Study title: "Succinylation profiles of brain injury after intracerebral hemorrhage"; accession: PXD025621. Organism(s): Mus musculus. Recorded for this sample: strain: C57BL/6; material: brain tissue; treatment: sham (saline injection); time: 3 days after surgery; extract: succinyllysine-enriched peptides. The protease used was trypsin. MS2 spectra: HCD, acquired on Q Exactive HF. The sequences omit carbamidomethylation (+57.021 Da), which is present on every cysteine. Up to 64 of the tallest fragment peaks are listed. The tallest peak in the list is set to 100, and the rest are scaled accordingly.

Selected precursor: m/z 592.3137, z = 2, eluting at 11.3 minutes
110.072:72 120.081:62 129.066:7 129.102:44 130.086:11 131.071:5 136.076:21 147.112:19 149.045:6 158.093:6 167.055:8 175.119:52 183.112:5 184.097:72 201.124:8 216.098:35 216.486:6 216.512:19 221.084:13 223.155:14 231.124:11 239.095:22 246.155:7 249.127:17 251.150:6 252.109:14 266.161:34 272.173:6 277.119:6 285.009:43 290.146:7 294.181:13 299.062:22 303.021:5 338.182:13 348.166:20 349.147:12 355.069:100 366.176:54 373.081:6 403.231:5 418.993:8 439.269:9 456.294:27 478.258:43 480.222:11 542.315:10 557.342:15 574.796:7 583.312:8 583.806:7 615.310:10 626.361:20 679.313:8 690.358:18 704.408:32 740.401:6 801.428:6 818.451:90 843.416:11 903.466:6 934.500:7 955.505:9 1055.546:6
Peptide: K[Succinyl]HNFTPLAR
Estimated probability: 0.99
Molecular formula: C53H82N16O15 | Organism: Mus musculus
Fragment annotation: [(818.45, "y7"), (110.07, "imm H"), (120.08, "imm F"), (366.18, "b2"), (175.12, "y1"), (478.26, "y8 2+"), (704.41, "y6"), (456.29, "y4"), (348.17, "b2-H2O"), (557.34, "y5"), (252.11, "int HN"), (338.18, "a2"), (349.15, "b2-NH3"), (480.22, "b3"), (955.51, "y8"), (439.27, "y4-NH3"), (201.12, "a1"), (583.31, "precursor-H2O 2+"), (583.81, "precursor-NH3 2+"), (246.16, "y2"), (158.09, "y1-NH3"), (801.43, "y7-NH3")]